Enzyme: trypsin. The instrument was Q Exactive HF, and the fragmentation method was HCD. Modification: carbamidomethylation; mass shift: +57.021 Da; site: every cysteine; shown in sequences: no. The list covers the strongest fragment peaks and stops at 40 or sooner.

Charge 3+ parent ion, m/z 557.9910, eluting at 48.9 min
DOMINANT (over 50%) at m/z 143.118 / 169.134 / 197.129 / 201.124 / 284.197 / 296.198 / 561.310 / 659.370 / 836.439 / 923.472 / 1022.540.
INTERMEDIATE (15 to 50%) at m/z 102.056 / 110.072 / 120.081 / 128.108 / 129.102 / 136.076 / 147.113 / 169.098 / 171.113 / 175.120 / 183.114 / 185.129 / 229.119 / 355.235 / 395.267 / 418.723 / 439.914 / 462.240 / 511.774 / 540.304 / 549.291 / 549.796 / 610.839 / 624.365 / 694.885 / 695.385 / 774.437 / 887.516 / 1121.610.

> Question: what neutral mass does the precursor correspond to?
A neutral mass of 1670.951 Da follows from (m/z − 1.00728) × 3.

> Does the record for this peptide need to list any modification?
No, none to report.

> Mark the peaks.
175.120: y1
624.365: y6
836.439: y8
418.723: y8++
923.472: y9
462.240: y9++
1022.540: y10
511.774: y10++
1121.610: y11
561.310: y11++
610.839: y12++
659.370: y13++
694.885: y14++
171.113: b2
284.197: b3
355.235: b4
143.118: a2
169.098: int. AP
169.134: int. PV-CO
185.129: int. IA
197.129: int. PV
296.198: int. PVV
395.267: int. LIAP
110.072: imm(H)
695.385: y14++ isotope

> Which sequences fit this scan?
GLIAPVVVSPDHGGVVR (99%)

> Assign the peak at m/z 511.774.
Ion: y10++. m/z: 511.774. Corresponds to the last 10 residues (VSPDHGGVVR), charge 2+.

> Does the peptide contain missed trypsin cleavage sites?
No site was missed.

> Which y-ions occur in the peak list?
y1, y6, y8, y9, y10, y11, y12, y13 and y14.

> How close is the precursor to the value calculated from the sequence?
The theoretical m/z is 557.9895, which gives an error of +2.6 ppm.